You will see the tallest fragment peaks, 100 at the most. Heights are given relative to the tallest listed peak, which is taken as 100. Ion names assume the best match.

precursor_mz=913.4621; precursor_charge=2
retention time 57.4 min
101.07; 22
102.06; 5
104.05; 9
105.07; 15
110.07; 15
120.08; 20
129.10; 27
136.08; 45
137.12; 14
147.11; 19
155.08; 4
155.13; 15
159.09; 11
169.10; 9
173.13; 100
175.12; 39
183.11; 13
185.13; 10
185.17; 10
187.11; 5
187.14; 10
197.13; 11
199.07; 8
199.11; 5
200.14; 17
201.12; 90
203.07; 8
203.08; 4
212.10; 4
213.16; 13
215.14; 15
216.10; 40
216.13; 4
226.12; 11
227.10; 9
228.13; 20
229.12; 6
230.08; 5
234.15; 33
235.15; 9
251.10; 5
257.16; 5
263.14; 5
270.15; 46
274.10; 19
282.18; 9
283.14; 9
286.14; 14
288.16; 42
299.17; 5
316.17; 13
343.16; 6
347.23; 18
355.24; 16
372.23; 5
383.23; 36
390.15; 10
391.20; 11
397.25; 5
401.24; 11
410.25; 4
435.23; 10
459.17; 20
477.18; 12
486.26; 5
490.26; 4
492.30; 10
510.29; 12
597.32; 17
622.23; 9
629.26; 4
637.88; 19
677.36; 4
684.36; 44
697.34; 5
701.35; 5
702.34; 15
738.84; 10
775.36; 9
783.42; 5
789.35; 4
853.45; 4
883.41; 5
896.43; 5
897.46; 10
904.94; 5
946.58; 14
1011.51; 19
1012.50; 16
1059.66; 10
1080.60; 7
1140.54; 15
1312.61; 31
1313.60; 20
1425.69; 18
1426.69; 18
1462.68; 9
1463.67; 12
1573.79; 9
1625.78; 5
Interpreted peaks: a2 173.13 | b2 201.12 | b3-H2O 270.15 | Y immonium 136.08 | y6 684.36 | b3 288.16 | b4-H2O 383.23 | y2 234.15 | y11 1312.61 | y1-H2O 129.10 | y9 1011.51 | y1 147.11 | y12 isotope 1426.69 | y12 1425.69 | y3 347.23 | y5 597.32 | y10 1140.54 | int. LD(cam) 286.14 | b2-H2O 183.11 | y4 510.29 | b13-NH3 isotope 1463.67 | b4 401.24 | y8 897.46 | int. VS-H2O 169.10 | b13-NH3 1462.68 | precursor-NH3++ 904.94 | y7 783.42 | y14 1625.78 | int. VS 187.11 | E immonium 102.06 | int. SY 251.10 | y2-H2O 216.13
Candidate sequences: {"TVSLLD(cam)ENNVSSYLSK": 0.85, "TVSLLDE(cam)NNVSSYLSK": 0.05}
The fragments leave the site open.
PTMs: carbamidomethylation on D6 | Elemental formula: C78H128N20O30 | Monoisotopic mass: 1824.9105 Da | Precursor error: -0.5 ppm | Intensity explained: 50% | From protein: DNA-dependent protein kinase catalytic subunit (PRKDC, P78527) | Residues: 3303-3318 | Organism: Homo sapiens | Precursor neutral mass: 1824.910 Da | Order taken from the database: T1-V2

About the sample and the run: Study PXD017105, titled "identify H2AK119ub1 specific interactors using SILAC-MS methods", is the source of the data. In terms of species, the sample is from Homo sapiens. The sample: strain: HEK293T; material: nuclear extract pull-down; extract: mononucleosome pull-down, in-gel digest; bait: H2AK119ub1 mononucleosome and unmodified H2A mononucleosome mixed. The digesting enzyme was trypsin. Instrument: Q Exactive; fragmentation: HCD.